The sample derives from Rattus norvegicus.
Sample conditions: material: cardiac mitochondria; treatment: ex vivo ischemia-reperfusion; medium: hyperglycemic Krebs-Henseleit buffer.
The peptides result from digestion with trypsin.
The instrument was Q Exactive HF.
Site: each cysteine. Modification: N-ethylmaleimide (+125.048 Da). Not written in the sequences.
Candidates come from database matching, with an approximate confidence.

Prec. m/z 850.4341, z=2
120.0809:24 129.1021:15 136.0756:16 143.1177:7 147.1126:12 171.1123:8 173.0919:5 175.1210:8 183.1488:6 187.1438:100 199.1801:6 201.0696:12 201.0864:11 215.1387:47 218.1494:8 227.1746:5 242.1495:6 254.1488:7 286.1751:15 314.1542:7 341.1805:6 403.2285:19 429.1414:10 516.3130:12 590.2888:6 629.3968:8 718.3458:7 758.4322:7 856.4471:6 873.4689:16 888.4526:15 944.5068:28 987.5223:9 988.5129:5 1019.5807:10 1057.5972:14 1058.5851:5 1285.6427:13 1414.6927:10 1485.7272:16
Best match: TIAECLADELINAAK [0.99]
Modifications: only the fixed ones | Theoretical neutral mass: 1698.8498 Da | Mass error: +2.2 ppm | Explained intensity: 70% | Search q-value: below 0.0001 | Protein: Small ribosomal subunit protein uS7 (Rps5, F7FP79) | Protein positions: 168-182 | Taxon: Rattus norvegicus | Neutral mass: 1698.854 Da | Stretches of unproven order: T1-I2, N12-A13
Ion assignments: y1 147.1126, y2 218.1494, y4 403.2285, y5 516.3130, y6 629.3968, y7 758.4322, y8 873.4689, y9 944.5068, y10 1057.5972, y11 1285.6427, y12 1414.6927, y13 1485.7272, b2 215.1387, b3 286.1751, y1-H2O 129.1021, y8-NH3 856.4471, a2 187.1438, internal AE-CO 173.0919, internal LI-CO 199.1801, internal AE 201.0864, internal LI 227.1746, internal AEC 429.1414